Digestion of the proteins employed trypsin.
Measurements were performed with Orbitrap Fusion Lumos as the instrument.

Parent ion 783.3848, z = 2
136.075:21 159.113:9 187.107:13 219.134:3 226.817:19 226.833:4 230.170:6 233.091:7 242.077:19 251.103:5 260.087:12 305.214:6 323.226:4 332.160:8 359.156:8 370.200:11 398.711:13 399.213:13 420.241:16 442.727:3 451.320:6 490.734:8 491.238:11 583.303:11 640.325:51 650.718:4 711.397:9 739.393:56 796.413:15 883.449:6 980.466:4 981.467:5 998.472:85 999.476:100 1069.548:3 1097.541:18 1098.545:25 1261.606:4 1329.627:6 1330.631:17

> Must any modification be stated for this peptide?
Yes, the peptide bears a TMTpro tag on the N-terminus.

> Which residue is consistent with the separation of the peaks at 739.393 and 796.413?
The gap amounts to 57.020; the matching residue is glycine (G) at residue mass 57.021.

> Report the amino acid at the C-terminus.
Threonine (T).

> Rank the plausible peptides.
(tmtpro)-DYGVGSDVYSVT
Estimated probability: 0.99

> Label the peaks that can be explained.
b7+ isotope = 999.48, b7+ = 998.47, b4+ = 739.39, b3+ = 640.33, Imm-Y = 136.08, int(GSD-H2O) = 242.08, b8+ = 1097.54, b1+ = 420.24, b5+ = 796.41, int(SV) = 187.11, int(GSD) = 260.09, b2+ = 583.30, a4+ = 711.40, int(SV-CO) = 159.11, int(VGSD) = 359.16, int(YS-H2O) = 233.09, b10-H2O+ = 1329.63, intact tag = 305.21, b6+ = 883.45, b7-H2O+ isotope = 981.47, int(YS) = 251.10, b7-H2O+ = 980.47, y2+ = 219.13, a8+ = 1069.55

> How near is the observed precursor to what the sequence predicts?
The theoretical m/z is 783.3864, which gives an error of -2.0 ppm.

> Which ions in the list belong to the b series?
b1, b2, b3, b4, b5, b6, b7 and b8.